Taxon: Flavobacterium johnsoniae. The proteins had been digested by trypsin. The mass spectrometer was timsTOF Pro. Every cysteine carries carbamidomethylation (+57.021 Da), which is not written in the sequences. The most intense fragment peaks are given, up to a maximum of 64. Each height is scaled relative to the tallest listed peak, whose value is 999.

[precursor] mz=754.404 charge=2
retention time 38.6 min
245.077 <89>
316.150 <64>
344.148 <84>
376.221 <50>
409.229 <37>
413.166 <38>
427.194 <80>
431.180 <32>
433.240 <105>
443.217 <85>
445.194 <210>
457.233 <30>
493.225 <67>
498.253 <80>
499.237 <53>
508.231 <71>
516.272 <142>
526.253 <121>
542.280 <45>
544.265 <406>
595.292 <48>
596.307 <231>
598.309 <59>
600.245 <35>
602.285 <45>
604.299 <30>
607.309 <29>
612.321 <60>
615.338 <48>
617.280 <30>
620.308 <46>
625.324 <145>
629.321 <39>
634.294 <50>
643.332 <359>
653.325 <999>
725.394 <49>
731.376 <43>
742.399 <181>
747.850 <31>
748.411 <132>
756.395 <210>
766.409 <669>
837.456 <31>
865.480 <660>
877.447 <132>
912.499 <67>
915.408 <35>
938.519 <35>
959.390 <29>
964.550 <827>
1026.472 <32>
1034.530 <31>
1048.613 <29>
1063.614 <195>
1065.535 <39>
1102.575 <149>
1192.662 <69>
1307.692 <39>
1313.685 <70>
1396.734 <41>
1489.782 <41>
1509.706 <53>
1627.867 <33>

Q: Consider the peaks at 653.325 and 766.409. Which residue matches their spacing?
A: Measured gap 113.084 versus residue mass 113.084: a match to leucine or isoleucine (L/I).

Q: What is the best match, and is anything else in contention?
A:
- SLDEVVVIGYGTQK (99%)

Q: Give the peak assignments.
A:
m/z 245.077: DE internal
m/z 316.150: b3
m/z 344.148: DEV internal
m/z 376.221: y3
m/z 433.240: y4
m/z 443.217: DEVV internal
m/z 445.194: b4
m/z 457.233: LDEV internal
m/z 526.253: b5-H2O
m/z 544.265: b5
m/z 596.307: y5
m/z 615.338: a6
m/z 625.324: b6-H2O
m/z 643.332: b6
m/z 653.325: y6
m/z 742.399: b7
m/z 748.411: y7-H2O
m/z 766.409: y7
m/z 865.480: y8
m/z 912.499: b9
m/z 964.550: y9
m/z 1063.614: y10
m/z 1192.662: y11
m/z 1307.692: y12

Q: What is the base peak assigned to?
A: Ion: y6. m/z: 653.325. Corresponds to the last 6 residues (GYGTQK), charge 1+.

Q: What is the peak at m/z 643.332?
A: It is b6 at m/z 643.332: the first 6 residues (SLDEVV), charge 1+.

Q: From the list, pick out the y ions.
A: y3, y4, y5, y6, y7, y8, y9, y10, y11 and y12.